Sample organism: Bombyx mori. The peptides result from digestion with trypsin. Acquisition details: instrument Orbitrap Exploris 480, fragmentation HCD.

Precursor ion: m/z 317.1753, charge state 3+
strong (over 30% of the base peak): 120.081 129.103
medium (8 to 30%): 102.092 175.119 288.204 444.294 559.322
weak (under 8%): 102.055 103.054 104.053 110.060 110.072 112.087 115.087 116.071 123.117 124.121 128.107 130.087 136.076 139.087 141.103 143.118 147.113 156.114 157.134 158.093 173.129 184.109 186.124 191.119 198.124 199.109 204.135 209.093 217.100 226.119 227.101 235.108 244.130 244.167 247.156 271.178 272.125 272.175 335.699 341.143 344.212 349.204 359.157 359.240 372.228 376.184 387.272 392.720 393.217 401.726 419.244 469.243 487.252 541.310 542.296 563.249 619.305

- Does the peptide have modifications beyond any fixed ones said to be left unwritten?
  Nope.

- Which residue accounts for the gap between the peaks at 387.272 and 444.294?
  It works out to 57.022, which fits glycine (G) (residue mass 57.021).

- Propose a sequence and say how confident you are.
  FDKDGVLR (99%)

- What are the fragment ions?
  112.087  imm. R-NH3
120.081  imm. F
158.093  y1-NH3
175.119  y1
235.108  a2
244.130  internal-DK
271.178  y2-NH3
272.125  internal-DGV
288.204  y2
335.699  y6-NH3^2+
344.212  y6^2+
359.157  internal-DKD
387.272  y3
392.720  y7-H2O^2+
393.217  y7-NH3^2+
401.726  y7^2+
444.294  y4
541.310  y5-H2O
542.296  y5-NH3
559.322  y5
563.249  b5

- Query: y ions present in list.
  y1, y2, y3, y4, y5, y6 and y7.

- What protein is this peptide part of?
  Phosphoenolpyruvate carboxykinase [GTP] (733130, Q1HPM3), residues 337 to 344; number of other genes with the same peptide: 2.

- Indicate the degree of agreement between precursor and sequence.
  The m/z calculates to 317.1749, so the error is +1.3 ppm.

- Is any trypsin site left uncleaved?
  Total missed: 1 (after K3).